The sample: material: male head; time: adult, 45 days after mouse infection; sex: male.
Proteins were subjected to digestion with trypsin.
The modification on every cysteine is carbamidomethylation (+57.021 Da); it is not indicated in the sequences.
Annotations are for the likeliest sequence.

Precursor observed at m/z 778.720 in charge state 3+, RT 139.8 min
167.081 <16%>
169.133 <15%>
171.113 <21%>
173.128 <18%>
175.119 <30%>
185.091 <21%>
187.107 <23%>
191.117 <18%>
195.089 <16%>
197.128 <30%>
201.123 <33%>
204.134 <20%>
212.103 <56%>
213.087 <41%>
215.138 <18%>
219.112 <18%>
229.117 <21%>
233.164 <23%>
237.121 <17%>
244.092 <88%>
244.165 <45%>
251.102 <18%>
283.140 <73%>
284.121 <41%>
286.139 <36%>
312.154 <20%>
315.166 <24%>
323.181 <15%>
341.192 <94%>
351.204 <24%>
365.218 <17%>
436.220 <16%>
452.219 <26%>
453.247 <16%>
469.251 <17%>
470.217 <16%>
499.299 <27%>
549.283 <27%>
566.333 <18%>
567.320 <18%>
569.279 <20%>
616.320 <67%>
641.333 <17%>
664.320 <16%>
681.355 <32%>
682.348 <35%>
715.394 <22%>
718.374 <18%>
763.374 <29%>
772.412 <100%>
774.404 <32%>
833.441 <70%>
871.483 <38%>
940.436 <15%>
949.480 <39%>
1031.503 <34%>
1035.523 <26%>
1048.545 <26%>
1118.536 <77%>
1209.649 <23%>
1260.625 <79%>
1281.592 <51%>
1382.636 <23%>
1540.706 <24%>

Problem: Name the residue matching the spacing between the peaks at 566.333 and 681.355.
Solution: Difference 115.022, in line with aspartate (D) (residue mass 115.027).

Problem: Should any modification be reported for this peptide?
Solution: Nope.

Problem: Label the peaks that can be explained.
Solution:
204.134 → y2 +GK
341.192 → y3 +H
469.251 → y4 +Q
616.320 → y5 +F
715.394 → y6 +V
772.412 → y7 +G
871.483 → y8 +V
1031.503 → y9 +C
1118.536 → y10 +S
1281.592 → y11 +Y
1382.636 → y12 +T
1540.706 → y14 +GT
212.103 → b2 +PN
283.140 → b3 +A
453.247 → b5 +IG
566.333 → b6 +I
681.355 → b7 +D
187.107 → y2-NH3
323.181 → y3-H2O
452.219 → y4-NH3
436.220 → b5-NH3
664.320 → b7-NH3
833.441 → b9-H2O
171.113 → internal IG
195.089 → internal HG
201.123 → internal ID-CO
229.117 → internal ID
251.102 → internal YS
286.139 → internal GID
470.217 → internal FQHG

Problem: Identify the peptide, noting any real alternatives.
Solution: PNAIGIDLGTTYSCVGVFQHGK
ID confidence: secure, 99%

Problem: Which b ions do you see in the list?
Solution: b2, b3, b5, b6 and b7.

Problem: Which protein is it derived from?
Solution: Heat shock 70 kDa protein homolog (P08418), residues 2 to 23; it is shared, with other genes numbering 3.

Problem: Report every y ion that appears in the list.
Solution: y2, y3, y4, y5, y6, y7, y8, y9, y10, y11, y12 and y14.